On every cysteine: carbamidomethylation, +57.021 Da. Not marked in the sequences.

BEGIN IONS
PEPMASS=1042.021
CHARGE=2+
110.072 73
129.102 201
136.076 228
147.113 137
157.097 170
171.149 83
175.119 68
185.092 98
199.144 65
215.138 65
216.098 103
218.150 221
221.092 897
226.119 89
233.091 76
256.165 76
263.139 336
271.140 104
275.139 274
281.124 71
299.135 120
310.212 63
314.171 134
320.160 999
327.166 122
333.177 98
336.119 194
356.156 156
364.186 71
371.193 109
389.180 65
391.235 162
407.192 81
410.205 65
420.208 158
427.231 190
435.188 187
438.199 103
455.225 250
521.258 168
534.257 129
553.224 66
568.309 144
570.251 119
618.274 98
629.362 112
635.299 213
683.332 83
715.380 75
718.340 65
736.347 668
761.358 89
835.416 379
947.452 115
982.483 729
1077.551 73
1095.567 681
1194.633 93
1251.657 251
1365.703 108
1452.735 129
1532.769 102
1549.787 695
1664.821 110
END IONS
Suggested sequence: YGVVDPSNGVIFVTNTSDAK
Probability correct: 99%
Modifications: none
Molecular formula: C92H143N23O32
Calculated monoisotopic mass: 2082.0269 Da
Explained intensity: 76%
Bonds covered: 18 of 19
Measured neutral mass: 2082.027 Da
Peaks accounted for:
mz,ion
129.10,y1-H2O
136.08,imm. Y
147.11,y1
157.10,GV internal
171.15,VV-CO internal
185.09,PS internal
199.14,VV internal
216.10,TN internal
218.15,y2
221.09,b2
256.17,GVV internal
271.14,NGV internal
281.12,PSN-H2O internal
299.14,PSN internal
314.17,VVD internal
320.16,b3
333.18,y3
356.16,PSNG internal
371.19,GVVD internal
420.21,y4
455.23,PSNGV internal
521.26,y5
534.26,b5
568.31,PSNGVI internal
618.27,y6-NH3
635.30,y6
718.34,b7
736.35,y7
835.42,y8
982.48,y9
1077.55,y10-H2O
1095.57,y10
1194.63,y11
1251.66,y12
1365.70,y13
1452.74,y14
1532.77,y15-NH3
1549.79,y15
1664.82,y16

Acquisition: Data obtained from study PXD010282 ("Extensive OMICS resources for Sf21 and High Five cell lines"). Species in the dataset: Spodoptera frugiperda and Trichoplusia ni. Proteogenomic resource study building genome assemblies and gene predictions for the insect cell lines Sf21 (Spodoptera frugiperda) and High Five (Trichoplusia ni). Deep proteomes of each cell line were acquired to validate predicted genes; there is no experimental treatment. Experimental condition: strain: Sf21; material: cells; extract: tryptic peptides, high pH reversed-phase prefractionated; method: MaxQuant Andromeda peak list, HCD FTMS. The digestion used trypsin. Fragments with a clear isotope pattern were recalculated as singly charged ions.